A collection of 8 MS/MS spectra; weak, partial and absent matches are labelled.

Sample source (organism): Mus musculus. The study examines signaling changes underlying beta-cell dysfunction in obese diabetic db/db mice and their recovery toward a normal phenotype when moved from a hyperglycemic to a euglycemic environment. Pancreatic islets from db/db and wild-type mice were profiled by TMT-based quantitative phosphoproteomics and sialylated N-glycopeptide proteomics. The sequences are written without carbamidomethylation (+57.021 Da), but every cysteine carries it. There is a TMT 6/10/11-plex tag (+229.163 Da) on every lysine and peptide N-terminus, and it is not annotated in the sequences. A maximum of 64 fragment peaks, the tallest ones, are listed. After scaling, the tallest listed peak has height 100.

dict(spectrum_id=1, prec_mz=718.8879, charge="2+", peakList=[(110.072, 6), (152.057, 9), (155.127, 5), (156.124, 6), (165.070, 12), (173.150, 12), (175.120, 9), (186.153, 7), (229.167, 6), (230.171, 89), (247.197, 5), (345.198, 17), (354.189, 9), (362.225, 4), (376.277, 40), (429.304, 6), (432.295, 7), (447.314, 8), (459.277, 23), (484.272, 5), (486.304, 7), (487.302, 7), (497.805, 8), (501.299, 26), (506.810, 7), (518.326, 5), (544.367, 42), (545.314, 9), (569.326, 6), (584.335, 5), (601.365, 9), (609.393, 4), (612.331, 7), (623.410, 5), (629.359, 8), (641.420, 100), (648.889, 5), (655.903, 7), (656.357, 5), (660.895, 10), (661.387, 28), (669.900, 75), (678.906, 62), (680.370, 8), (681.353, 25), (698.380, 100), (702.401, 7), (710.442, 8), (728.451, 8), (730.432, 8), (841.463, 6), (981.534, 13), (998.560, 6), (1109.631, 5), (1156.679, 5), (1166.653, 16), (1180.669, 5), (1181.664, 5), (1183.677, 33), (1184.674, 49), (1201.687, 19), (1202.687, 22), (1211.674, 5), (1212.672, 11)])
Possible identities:
1. DRQS(+79.97)PPAK | 99%
Backbone bonds with an ion: 7 of 7
Peak identities: 230.17 [whole tag], 345.20 [b1], 376.28 [y1], 429.30 [y2-H2O], 447.31 [y2], 484.27 [b2-NH3], 497.81 [y7-H3PO4++], 501.30 [b2], 544.37 [y3], 601.37 [a3], 612.33 [b3-NH3], 623.41 [y4-H2O], 629.36 [b3], 641.42 [y4], 669.90 [precursor-H3PO4++], 698.38 [b4-H3PO4], 710.44 [y5-H3PO4]

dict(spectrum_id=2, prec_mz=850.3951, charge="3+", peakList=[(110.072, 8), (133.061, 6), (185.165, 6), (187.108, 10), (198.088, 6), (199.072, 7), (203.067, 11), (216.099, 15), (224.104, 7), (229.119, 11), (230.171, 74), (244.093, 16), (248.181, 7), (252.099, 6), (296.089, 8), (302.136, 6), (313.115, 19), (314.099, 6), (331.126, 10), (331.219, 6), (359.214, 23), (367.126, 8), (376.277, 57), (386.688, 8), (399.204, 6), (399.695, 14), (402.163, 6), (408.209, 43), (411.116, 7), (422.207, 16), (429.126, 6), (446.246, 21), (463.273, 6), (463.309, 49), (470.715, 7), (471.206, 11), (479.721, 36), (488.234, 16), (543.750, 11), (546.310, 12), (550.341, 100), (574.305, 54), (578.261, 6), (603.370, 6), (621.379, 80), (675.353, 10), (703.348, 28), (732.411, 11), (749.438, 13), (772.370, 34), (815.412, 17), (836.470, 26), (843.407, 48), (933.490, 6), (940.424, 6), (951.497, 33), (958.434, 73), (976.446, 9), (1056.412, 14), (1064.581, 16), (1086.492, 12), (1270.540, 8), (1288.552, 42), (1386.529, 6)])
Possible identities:
1. ESQES(+79.97)ADQSDVIDSQASSK | 99%
Backbone bonds with an ion: 14 of 18
Peak identities: 198.09 [int(SQ-H2O)], 203.07 [int(SD)], 216.10 [int(SQ)], 229.12 [int(ID)], 230.17 [whole tag], 244.09 [int(DQ)], 302.14 [int(SDV)], 313.12 [int(DQS-H2O)], 331.13 [int(DQS)], 331.22 [a1], 359.21 [b1], 376.28 [y1], 402.16 [int(ADQS)], 446.25 [b2], 463.31 [y2], 546.31 [a3], 550.34 [y3], 574.31 [b3], 603.37 [y4-H2O], 621.38 [y4], 675.35 [a4], 703.35 [b4], 732.41 [y5-NH3], 749.44 [y5], 772.37 [b5-H3PO4], 836.47 [y6], 843.41 [b6-H3PO4], 933.49 [y7-H2O], 951.50 [y7], 958.43 [b7-H3PO4], 1056.41 [b7], 1064.58 [y8], 1086.49 [b8-H3PO4], 1288.55 [b10-H3PO4], 1386.53 [b10]

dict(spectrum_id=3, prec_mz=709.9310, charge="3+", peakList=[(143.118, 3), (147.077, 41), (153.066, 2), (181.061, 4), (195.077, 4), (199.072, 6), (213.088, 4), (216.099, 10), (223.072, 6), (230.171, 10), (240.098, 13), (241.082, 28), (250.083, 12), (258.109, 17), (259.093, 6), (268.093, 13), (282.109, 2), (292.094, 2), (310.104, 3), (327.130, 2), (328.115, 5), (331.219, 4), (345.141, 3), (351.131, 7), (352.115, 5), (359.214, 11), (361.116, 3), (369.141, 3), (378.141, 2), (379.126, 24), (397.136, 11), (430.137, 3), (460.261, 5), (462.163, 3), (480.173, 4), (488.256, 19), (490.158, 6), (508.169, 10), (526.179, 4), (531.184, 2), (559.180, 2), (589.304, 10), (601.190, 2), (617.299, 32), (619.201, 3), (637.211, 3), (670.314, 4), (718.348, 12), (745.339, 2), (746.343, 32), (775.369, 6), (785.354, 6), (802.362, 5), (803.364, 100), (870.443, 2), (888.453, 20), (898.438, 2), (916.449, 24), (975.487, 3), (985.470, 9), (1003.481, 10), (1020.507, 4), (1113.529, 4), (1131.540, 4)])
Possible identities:
1. EEEEGISQES(+79.97)S(+79.97)EEEQ | 98%
Backbone bonds with an ion: 9 of 14
Peak identities: 147.08 [y1], 216.10 [int(SQ)], 230.17 [whole tag], 258.11 [y2-H2O], 259.09 [y2-NH3], 327.13 [int(SQE-H2O)], 331.22 [a1], 345.14 [int(SQE)], 359.21 [b1], 460.26 [a2], 488.26 [b2], 589.30 [a3], 617.30 [b3], 718.35 [a4], 746.34 [b4], 775.37 [a5], 785.35 [b5-H2O], 803.36 [b5], 888.45 [a6], 898.44 [b6-H2O], 916.45 [b6], 975.49 [a7], 985.47 [b7-H2O], 1003.48 [b7], 1113.53 [b8-H2O], 1131.54 [b8]

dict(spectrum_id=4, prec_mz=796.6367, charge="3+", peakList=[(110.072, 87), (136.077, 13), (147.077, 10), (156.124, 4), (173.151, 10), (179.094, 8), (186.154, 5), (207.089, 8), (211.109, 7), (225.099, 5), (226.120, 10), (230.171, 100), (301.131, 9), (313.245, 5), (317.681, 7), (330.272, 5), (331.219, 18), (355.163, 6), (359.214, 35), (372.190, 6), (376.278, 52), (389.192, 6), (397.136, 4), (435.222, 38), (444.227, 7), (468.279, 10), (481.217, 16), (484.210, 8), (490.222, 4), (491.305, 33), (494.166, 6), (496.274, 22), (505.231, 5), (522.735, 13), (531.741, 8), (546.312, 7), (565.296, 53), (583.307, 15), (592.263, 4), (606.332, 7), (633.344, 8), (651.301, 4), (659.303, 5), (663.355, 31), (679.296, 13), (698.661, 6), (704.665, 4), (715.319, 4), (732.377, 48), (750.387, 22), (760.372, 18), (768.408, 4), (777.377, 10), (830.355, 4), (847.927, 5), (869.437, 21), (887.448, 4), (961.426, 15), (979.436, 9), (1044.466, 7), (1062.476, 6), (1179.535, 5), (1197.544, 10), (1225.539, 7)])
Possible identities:
1. EHS(+79.97)PDSDT(+79.97)YHS(+79.97)GDDK | 45%
2. EHSPDS(+79.97)DT(+79.97)YHS(+79.97)GDDK | 15%
3. EHS(+79.97)PDSDTY(+79.97)HS(+79.97)GDDK | 10%
4. EHS(+79.97)PDS(+79.97)DTYHS(+79.97)GDDK | 10%
Peak identities (top candidate): 110.07 [immonium H], 136.08 [immonium Y], 230.17 [whole tag], 301.13 [int(YH)], 331.22 [a1], 359.21 [b1], 376.28 [y1], 389.19 [b5-H3PO4++], 435.22 [y6-H3PO4++], 468.28 [a2], 484.21 [y6++], 490.22 [b7-H3PO4++], 491.31 [y2], 496.27 [b2], 565.30 [b3-H3PO4], 606.33 [y3], 663.36 [y4], 732.38 [y5-H3PO4], 777.38 [b5-H3PO4], 830.36 [y5], 869.44 [y6-H3PO4], 979.44 [b7-H3PO4]

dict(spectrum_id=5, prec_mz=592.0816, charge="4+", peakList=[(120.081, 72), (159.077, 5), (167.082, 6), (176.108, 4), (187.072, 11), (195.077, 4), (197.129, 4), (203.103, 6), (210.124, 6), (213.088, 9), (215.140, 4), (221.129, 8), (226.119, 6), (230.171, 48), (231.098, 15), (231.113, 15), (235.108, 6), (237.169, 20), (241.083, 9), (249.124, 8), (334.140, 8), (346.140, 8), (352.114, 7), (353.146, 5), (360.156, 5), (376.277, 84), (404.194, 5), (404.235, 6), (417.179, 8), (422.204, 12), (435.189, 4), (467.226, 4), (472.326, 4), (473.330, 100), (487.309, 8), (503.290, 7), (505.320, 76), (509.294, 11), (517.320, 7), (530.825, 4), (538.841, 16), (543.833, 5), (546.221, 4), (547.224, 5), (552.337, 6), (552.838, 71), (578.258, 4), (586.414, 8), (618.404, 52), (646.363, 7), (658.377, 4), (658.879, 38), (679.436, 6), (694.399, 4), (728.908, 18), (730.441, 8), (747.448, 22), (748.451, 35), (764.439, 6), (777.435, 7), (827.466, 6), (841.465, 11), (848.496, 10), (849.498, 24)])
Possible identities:
1. SSIETKPDAS(+79.97)PQLPK | 98%
Backbone bonds with an ion: 9 of 14
Peak identities: 230.17 [whole tag], 237.17 [y2++], 376.28 [y1], 404.24 [b2], 473.33 [y2], 517.32 [b3], 543.83 [b6-H2O++], 552.84 [b6++], 586.41 [y3], 646.36 [b4], 658.88 [b8++], 694.40 [b9++], 728.91 [b10-H3PO4++], 777.44 [b11-H3PO4++], 841.47 [b12-H3PO4++]

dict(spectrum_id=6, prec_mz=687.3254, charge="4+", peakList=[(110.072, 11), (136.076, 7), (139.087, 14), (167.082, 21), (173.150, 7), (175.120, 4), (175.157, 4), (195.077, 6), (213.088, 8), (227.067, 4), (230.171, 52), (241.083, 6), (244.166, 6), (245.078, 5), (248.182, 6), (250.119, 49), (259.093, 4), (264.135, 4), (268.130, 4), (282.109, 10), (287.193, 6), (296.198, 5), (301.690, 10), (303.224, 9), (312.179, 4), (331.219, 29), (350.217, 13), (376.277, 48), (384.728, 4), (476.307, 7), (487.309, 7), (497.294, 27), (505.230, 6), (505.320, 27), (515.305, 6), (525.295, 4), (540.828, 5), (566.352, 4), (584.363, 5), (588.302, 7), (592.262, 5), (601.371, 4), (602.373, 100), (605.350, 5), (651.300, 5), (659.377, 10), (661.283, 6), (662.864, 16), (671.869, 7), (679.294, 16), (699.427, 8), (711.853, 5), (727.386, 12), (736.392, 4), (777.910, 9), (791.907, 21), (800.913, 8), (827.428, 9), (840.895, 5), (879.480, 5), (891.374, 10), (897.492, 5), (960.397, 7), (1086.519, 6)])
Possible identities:
1. TPS(+79.97)PKEEDEEAES(+79.97)PPEK | 98%
Backbone bonds with an ion: 8 of 16
Peak identities: 227.07 [int(ED-H2O)], 230.17 [whole tag], 241.08 [int(EE-H2O)], 245.08 [int(ED)], 259.09 [int(EE)], 301.69 [y3++], 303.22 [a1], 331.22 [b1], 350.22 [y4++], 376.28 [y1], 384.73 [y5-H3PO4++], 476.31 [b5-H3PO4++], 487.31 [y2-H2O], 497.29 [b3-H3PO4], 505.32 [y2], 525.30 [b5++], 540.83 [b6-H3PO4++], 584.36 [y3-H2O], 602.37 [y3], 605.35 [b7-H3PO4++], 662.86 [b8-H3PO4++], 699.43 [y4], 711.85 [b8++], 727.39 [b9-H3PO4++], 791.91 [b10-H3PO4++], 827.43 [b11-H3PO4++], 840.90 [b10++], 897.49 [y6-H3PO4]

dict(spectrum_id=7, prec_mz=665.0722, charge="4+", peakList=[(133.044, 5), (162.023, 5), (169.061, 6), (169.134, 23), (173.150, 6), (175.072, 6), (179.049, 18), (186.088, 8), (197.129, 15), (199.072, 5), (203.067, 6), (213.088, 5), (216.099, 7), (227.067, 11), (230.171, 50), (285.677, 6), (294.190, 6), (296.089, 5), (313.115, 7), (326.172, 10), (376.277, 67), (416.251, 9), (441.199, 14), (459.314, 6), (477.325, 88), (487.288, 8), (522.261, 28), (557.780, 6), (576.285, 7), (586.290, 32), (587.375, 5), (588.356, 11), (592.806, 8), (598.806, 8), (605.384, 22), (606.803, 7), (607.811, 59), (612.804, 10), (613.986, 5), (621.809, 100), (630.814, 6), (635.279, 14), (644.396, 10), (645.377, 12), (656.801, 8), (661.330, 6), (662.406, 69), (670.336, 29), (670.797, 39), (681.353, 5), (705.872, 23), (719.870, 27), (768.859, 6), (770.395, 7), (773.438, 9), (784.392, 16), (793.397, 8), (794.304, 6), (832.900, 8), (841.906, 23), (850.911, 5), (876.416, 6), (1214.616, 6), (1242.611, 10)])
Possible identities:
1. WAS(+79.97)SREDAGAPVEDSQGQTK | 60%
2. WASS(+79.97)REDAGAPVEDSQGQTK | 40%
Peak identities (top candidate): 169.13 [int(PV-CO)], 175.07 [int(DS-CO)], 186.09 [int(QG)], 197.13 [int(PV)], 203.07 [int(DS)], 216.10 [int(SQ)], 230.17 [whole tag], 294.19 [y3-H2O++], 326.17 [int(PVE)], 376.28 [y1], 416.25 [b1], 441.20 [int(PVED)], 459.31 [y2-H2O], 477.33 [y2], 487.29 [b2], 522.26 [b7-H3PO4++], 557.78 [b8-H3PO4++], 586.29 [b9-H3PO4++], 587.38 [y3-H2O], 588.36 [y3-NH3], 605.38 [y3], 621.81 [b10-H3PO4++], 635.28 [b9++], 644.40 [y4-H2O], 645.38 [y4-NH3], 662.41 [y4], 670.34 [b11-H3PO4++], 670.80 [b10++], 719.87 [b12-H3PO4++], 768.86 [b12++], 773.44 [y5-NH3], 784.39 [b13-H3PO4++], 841.91 [b14-H3PO4++], 1242.61 [b10-H3PO4]

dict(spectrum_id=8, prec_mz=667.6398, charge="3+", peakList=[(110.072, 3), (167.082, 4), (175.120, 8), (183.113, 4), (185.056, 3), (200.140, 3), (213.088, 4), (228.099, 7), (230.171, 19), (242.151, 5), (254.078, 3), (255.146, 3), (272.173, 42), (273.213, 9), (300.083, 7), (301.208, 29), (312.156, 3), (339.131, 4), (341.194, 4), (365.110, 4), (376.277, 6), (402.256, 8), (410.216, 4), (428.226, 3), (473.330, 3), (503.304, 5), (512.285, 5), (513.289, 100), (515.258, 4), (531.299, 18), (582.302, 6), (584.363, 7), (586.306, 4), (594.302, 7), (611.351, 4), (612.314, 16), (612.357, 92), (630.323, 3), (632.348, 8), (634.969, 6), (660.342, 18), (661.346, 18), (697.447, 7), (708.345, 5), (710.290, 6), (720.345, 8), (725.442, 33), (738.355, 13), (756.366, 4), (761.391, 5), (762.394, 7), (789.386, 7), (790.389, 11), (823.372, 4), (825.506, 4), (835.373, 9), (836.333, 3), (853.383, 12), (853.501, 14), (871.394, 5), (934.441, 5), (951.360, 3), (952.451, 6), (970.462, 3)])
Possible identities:
1. APDVLQVDGS(+79.97)PSSS(+79.97)PR | 95%
Backbone bonds with an ion: 8 of 15
Peak identities: 175.12 [y1], 213.09 [int(PD)], 230.17 [whole tag], 242.15 [int(LQ)], 255.15 [y2-NH3], 272.17 [y2], 273.21 [a1], 301.21 [b1], 312.16 [int(PDV)], 341.19 [y3-H3PO4], 428.23 [y4-H3PO4], 513.29 [b3], 515.26 [y5-H3PO4], 584.36 [a4], 612.31 [y6-H3PO4], 612.36 [b4], 697.45 [a5], 710.29 [y6], 725.44 [b5], 825.51 [a6], 836.33 [y8-H3PO4], 853.50 [b6], 951.36 [y9-H3PO4]